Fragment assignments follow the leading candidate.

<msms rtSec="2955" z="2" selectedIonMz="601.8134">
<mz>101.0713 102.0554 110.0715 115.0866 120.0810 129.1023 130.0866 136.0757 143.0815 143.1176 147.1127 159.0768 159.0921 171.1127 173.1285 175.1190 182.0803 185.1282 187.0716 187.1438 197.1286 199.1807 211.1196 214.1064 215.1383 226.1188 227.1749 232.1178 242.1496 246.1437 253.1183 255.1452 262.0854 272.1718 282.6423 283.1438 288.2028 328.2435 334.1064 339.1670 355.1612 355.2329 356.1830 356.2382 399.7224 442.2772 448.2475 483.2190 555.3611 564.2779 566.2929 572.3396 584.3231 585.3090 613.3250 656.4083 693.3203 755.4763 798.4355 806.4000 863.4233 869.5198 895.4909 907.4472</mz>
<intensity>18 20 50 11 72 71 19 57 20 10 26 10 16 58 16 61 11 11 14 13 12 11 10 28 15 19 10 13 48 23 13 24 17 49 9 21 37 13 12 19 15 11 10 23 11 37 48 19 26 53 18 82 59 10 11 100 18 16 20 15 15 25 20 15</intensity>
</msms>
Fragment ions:
- y1, 175.1190
- y2, 272.1718
- y4, 442.2772
- y5, 555.3611
- y6, 656.4083
- y7, 755.4763
- y8, 869.5198
- b2, 187.0716
- b3, 334.1064
- y2-17, 255.1452
- b5-64, 483.2190
- a2, 159.0768
- Imm-E, 102.0554
Leading candidate: GEM(ox)NVTLGIPR
Estimated probability: 0.99
Mods: oxidation on M3 | Calculated monoisotopic mass: 1201.6125 Da | Explained intensity: 25% | Cleavages seen: 8 of 10 | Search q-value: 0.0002 | Protein: DNA-directed RNA polymerase I subunit RPA1 (RpI1, P91875) | Organism: Drosophila melanogaster | Stretches of unproven order: G1-E2, G8-I9

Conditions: This one is from Drosophila melanogaster. Digestion protease: trypsin. Fragmentation by HCD; spectra measured on Q Exactive.